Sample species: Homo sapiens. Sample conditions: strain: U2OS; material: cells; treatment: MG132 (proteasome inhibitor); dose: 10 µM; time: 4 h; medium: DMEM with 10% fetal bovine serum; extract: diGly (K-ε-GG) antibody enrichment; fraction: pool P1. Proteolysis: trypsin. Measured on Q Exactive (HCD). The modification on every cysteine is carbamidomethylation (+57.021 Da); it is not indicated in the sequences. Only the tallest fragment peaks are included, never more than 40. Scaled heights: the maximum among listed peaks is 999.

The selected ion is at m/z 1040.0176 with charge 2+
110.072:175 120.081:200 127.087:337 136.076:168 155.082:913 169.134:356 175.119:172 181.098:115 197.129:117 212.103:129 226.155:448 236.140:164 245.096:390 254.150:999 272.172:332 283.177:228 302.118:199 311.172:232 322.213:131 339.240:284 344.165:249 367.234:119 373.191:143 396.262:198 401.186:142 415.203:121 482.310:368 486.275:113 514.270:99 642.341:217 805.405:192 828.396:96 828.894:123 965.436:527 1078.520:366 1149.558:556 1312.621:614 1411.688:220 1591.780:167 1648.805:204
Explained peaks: 175.12: y1 +R; 272.17: y2 +P; 482.31: y4 +PL; 642.34: y5 +C; 805.41: y6 +Y; 965.44: y7 +C; 1078.52: y8 +I; 1149.56: y9 +A; 1312.62: y10 +Y; 1411.69: y11 +V; 828.40: y13++ +PM(ox); 155.08: b2 +GP; 254.15: b3 +V; 367.23: b4 +L; 1591.78: y13-CH4SO; 1648.81: y14-CH4SO; 236.14: b3-H2O; 127.09: a2; 226.16: a3; 339.24: a4; 169.13: internal PV-CO; 197.13: internal PV; 245.10: internal PM(ox); 302.12: internal GPM(ox); 344.17: internal PM(ox)V; 401.19: internal GPM(ox)V; 415.20: internal LGPM(ox); 136.08: imm Y; 828.89: y13++ 13C
Putative peptide: GPVLGPM(ox)VYAICYCPLPR
Confidence: 99%
Modifications: oxidation on M7; Precursor mass error: +2.6 ppm; Matched intensity: 84%; Bond coverage: 14 of 17; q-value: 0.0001; Source protein: Ribonuclease H2 subunit A (RNASEH2A, O75792); Residues the ladder does not order: G1-P2, P6-M7, P15-L16